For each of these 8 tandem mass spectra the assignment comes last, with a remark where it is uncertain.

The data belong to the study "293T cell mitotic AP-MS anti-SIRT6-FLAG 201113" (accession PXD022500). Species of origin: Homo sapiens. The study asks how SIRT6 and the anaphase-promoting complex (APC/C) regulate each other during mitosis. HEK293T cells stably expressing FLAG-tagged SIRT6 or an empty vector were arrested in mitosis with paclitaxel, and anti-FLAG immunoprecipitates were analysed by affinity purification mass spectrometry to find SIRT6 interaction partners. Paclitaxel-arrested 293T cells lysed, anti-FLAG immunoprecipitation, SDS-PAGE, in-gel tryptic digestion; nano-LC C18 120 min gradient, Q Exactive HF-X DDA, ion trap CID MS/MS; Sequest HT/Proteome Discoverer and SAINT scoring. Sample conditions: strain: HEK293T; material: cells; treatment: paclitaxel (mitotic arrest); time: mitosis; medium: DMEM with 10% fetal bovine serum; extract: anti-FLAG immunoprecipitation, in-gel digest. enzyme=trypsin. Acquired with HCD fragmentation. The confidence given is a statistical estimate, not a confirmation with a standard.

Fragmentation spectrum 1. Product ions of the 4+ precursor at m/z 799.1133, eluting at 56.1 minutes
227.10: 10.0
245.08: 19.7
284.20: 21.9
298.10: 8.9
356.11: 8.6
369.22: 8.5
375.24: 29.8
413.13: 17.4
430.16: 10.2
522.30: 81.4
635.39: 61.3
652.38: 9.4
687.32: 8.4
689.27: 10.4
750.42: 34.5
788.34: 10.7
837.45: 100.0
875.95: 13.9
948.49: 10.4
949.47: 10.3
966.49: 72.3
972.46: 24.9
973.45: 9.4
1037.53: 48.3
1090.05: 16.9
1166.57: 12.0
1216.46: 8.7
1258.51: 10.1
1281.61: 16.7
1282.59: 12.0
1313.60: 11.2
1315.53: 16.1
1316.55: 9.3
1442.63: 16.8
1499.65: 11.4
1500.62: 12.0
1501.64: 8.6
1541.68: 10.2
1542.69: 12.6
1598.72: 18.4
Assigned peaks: no assignments
Possible peptides: no reliable match

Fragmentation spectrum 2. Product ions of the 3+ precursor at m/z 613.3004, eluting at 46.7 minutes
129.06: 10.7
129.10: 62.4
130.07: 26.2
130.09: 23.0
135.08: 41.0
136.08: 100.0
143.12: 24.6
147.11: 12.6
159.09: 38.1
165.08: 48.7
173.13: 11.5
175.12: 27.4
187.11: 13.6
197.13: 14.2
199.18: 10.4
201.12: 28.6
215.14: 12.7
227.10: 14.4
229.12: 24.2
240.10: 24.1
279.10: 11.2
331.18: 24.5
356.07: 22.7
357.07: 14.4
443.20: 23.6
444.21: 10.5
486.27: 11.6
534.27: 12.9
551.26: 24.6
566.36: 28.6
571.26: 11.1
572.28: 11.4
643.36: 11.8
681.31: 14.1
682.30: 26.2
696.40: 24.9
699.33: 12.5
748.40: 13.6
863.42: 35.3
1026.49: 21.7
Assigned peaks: 147.11 is y1; 534.27 is y4; 748.40 is y6; 863.42 is y7; 1026.49 is y8; 443.20 is b3; 571.26 is b4; 699.33 is b5; 129.10 is y1-H2O; 130.09 is y1-NH3; 331.18 is y2-H2O; 240.10 is b2-NH3; 681.31 is b5-H2O; 682.30 is b5-NH3; 444.21 is int(DTLN); 136.08 is immonium Y; 159.09 is immonium W
Possible peptides: {"QQWQQLYDTLNAW[+15.9949]K": "75%"}

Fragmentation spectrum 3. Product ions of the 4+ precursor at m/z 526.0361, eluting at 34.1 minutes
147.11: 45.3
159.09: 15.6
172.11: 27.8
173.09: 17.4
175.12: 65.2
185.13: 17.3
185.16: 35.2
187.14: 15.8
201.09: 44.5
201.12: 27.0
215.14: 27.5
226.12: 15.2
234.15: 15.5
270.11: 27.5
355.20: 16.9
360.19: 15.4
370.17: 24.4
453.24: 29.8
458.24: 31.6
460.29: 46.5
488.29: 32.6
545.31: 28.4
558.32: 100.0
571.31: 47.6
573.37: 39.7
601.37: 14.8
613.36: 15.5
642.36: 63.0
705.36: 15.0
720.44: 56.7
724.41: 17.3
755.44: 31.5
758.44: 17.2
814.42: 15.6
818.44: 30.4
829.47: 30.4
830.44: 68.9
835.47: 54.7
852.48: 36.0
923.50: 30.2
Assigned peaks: 147.11 is y1; 558.32 is y4; 758.44 is y6; 829.47 is y7; 488.29 is b4; 601.37 is b5; 830.44 is b7; 460.29 is a4; 573.37 is a5; 360.19 is int(PYV)
Possible peptides: {"KPYVLNDLEAEASLPEK[+57.0215]K": "30%", "KPYVLNDLEAEASLPE[+57.0215]KK": "10%"}
The doubt is over which residue is modified.

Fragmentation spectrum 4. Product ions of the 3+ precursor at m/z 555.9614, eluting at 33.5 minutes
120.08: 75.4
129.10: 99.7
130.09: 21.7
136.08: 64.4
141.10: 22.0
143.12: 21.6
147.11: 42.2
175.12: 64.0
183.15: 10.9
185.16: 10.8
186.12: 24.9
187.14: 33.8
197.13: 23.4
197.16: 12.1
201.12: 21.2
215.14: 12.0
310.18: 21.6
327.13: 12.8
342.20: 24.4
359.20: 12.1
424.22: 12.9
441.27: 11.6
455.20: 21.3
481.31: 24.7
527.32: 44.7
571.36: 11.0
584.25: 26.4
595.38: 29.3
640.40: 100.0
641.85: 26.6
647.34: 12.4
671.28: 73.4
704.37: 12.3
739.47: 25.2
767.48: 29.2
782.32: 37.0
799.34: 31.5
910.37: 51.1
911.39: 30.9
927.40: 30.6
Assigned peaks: 147.11 is y1; 310.18 is y2; 424.22 is y3; 584.25 is y4; 671.28 is y5; 799.34 is y6; 927.40 is y7; 186.12 is b1; 527.32 is b4; 640.40 is b5; 739.47 is b6; 129.10 is y1-H2O; 130.09 is y1-NH3; 782.32 is y6-NH3; 910.37 is y7-NH3; 455.20 is y7-H2O²⁺; 141.10 is b2-H2O²⁺; 342.20 is int(LLD); 441.27 is int(LDLV); 136.08 is immonium Y
Possible peptides: {"[+57.0215]-KLLDLVQQSC[+57.0215]NYK": "60%", "K[+57.0215]LLDLVQQSC[+57.0215]NYK": "15%"}
The doubt is over which residue is modified.

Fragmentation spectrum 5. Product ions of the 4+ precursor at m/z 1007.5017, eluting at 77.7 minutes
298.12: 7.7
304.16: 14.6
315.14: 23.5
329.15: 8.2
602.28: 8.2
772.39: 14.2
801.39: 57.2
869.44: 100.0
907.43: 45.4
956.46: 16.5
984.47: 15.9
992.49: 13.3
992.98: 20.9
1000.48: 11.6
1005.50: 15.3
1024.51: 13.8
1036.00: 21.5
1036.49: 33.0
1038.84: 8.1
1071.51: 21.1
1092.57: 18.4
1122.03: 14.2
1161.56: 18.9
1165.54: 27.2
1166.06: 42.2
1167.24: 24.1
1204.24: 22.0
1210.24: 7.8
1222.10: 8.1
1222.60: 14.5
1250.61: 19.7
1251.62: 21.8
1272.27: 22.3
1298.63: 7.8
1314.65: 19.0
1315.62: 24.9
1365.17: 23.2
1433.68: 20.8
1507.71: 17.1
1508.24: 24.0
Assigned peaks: no assignments
Possible peptides: unidentified

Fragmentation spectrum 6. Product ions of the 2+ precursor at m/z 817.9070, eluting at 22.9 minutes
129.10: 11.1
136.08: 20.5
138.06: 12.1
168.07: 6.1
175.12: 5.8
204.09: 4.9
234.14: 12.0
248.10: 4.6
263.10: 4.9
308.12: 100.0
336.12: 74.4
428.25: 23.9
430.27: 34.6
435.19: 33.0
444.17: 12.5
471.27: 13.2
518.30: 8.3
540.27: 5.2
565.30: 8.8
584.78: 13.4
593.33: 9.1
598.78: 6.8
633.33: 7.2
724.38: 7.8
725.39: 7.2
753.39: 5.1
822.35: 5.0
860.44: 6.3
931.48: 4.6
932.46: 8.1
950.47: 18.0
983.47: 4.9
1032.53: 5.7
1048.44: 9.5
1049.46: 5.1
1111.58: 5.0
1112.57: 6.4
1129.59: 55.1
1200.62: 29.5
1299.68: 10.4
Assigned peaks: 518.30 is y4; 633.33 is y5; 860.44 is y7; 931.48 is y8; 1032.53 is y9; 1129.59 is y10; 565.30 is y10²⁺; 1200.62 is y11; 1299.68 is y12; 336.12 is b2; 435.19 is b3; 129.10 is y1-H2O; 1111.58 is y10-H2O; 1112.57 is y10-NH3; 308.12 is a2; 136.08 is immonium Y
Possible peptides: {"[+57.0215]-DYVAPTANLDQKDK": "50%", "D[+57.0215]YVAPTANLDQKDK": "20%"}
The doubt is over which residue is modified.

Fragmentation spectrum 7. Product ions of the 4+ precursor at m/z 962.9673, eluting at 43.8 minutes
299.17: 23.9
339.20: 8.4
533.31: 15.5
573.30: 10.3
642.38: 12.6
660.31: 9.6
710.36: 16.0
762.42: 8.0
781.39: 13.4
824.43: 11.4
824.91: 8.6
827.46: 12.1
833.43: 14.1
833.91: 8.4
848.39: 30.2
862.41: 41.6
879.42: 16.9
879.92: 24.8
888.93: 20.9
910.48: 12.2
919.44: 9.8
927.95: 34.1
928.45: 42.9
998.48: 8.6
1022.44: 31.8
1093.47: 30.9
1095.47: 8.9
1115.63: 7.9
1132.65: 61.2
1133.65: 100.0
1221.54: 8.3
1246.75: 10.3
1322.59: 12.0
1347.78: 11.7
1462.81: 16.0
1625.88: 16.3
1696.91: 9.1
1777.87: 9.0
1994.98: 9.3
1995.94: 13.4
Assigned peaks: 862.41 is y7; 1022.44 is y8; 1093.47 is y9; 1221.54 is y10; 1322.59 is y11; 879.42 is y15²⁺; 927.95 is y16²⁺; 827.46 is b8; 1994.98 is b20; 919.44 is y16-NH3²⁺; 299.17 is int(QLG); 339.20 is int(PQL); 533.31 is int(PPPLQ); 879.92 is y15²⁺+i; 928.45 is y16²⁺+i
Possible peptides: {"AFPQLGGRPGPEGEGSLESQPPPLQTQAC[+57.0215]PE[+14.0157]SSC[+57.0215]LR": "35%"}

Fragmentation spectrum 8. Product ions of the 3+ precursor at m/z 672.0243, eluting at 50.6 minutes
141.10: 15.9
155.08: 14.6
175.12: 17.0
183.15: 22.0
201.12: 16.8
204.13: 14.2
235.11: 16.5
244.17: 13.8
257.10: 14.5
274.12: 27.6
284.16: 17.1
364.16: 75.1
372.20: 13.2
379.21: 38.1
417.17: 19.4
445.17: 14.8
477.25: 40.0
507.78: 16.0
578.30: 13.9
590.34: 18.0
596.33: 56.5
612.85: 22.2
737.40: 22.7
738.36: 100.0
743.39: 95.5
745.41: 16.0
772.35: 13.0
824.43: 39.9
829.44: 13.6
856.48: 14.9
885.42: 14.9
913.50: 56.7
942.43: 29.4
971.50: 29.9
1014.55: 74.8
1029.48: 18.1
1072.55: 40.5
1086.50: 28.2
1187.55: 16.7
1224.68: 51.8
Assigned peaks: 175.12 is y1; 596.33 is y5; 743.39 is y6; 372.20 is y6²⁺; 856.48 is y7; 913.50 is y8; 1014.55 is y9; 507.78 is y9²⁺; 1224.68 is y11; 612.85 is y11²⁺; 445.17 is b4-NH3
Possible peptides: {"QADFVQTPITGIFGGH[+57.0215]IR": "35%"}